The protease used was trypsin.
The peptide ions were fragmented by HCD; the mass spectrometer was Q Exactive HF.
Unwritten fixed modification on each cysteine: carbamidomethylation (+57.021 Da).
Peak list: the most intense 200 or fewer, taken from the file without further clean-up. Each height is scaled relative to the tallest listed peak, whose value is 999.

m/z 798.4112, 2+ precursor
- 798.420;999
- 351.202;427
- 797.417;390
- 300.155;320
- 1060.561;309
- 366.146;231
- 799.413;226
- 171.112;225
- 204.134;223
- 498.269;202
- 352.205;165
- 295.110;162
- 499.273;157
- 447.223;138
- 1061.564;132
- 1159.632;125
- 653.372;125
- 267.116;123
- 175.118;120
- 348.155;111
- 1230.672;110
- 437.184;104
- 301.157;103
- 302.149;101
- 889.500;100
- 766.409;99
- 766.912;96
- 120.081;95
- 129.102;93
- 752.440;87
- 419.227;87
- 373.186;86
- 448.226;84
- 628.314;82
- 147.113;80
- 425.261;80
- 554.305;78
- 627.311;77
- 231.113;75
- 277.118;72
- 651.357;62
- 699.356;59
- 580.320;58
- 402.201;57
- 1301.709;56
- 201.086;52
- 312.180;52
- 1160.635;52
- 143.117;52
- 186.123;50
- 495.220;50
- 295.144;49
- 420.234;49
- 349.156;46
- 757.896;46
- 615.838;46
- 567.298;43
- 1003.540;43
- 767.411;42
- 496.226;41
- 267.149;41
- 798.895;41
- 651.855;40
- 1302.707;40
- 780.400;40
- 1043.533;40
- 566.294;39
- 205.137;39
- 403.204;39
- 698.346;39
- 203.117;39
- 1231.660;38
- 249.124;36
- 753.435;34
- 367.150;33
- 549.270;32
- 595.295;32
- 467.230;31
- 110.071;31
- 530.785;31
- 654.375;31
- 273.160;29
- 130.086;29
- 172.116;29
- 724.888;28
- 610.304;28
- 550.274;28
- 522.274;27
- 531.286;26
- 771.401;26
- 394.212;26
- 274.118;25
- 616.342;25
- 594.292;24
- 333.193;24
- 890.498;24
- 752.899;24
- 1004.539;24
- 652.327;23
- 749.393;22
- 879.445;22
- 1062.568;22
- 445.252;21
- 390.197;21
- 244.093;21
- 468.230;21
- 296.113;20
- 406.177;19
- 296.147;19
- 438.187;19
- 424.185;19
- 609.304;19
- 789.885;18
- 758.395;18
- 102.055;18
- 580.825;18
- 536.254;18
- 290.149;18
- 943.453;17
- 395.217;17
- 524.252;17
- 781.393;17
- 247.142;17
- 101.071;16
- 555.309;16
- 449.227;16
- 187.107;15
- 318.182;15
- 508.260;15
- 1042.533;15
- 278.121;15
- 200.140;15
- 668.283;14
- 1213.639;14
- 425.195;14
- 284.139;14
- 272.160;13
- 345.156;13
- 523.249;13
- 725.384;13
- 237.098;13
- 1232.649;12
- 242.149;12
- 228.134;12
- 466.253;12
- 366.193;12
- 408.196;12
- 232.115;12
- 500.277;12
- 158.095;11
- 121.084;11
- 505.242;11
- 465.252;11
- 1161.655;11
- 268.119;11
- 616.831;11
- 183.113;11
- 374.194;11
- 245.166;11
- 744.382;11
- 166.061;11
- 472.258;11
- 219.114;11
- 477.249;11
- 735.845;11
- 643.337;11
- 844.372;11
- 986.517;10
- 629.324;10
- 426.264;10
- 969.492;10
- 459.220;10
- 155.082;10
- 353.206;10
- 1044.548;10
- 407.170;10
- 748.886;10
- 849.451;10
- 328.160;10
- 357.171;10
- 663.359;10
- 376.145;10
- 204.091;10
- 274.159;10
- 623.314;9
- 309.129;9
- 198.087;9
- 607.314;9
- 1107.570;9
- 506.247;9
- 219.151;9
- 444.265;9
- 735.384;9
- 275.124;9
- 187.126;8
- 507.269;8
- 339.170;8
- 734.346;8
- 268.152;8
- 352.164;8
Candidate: M(ox)FAAVGNHVVELHR
P(correct): 0.99
Molecular formula: C70H110N22O19S; Calculated mass: 1594.8038 Da; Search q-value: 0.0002
Peak labels:
102.06	immonium E
110.07	immonium H
120.08	immonium F
121.08	immonium F 13C
158.10	y1-17
175.12	y1
228.13	int(AVG)
231.11	b2-64
232.12	b2-64 13C
242.15	int(AAV)
267.12	a2
268.12	a2 13C
290.15	int(FAA)
295.11	b2
296.11	b2 13C
302.15	b3-64
309.13	int(GNH)
312.18	y2
366.15	b3
367.15	b3 13C
373.19	b4-64
408.20	int(VGNH)
425.26	y3
426.26	y3 13C
437.18	b4
438.19	b4 13C
445.25	y7(2+)
472.26	b5-64
508.26	a5
522.27	y9-17(2+)
530.79	y9(2+)
531.29	y9(2+) 13C
536.25	b5
554.31	y4
555.31	y4 13C
580.32	y10(2+)
580.83	y10(2+) 13C
615.84	y11(2+)
616.34	y11(2+) 13C
651.36	y12(2+)
651.86	y12(2+) 13C
653.37	y5
654.38	y5 13C
724.89	y13(2+)
725.38	y13(2+) 13C
752.44	y6
766.41	p-64(2+)
766.91	p-64(2+) 13C
767.41	p-64(2+) 13C2
844.37	b8
879.45	b9-64
889.50	y7
890.50	y7 13C
943.45	b9
986.52	y8-17
1003.54	y8
1004.54	y8 13C
1043.53	y9-17
1060.56	y9
1061.56	y9 13C
1062.57	y9 13C2
1159.63	y10
1160.64	y10 13C
1213.64	y11-17
1230.67	y11
1301.71	y12
1302.71	y12 13C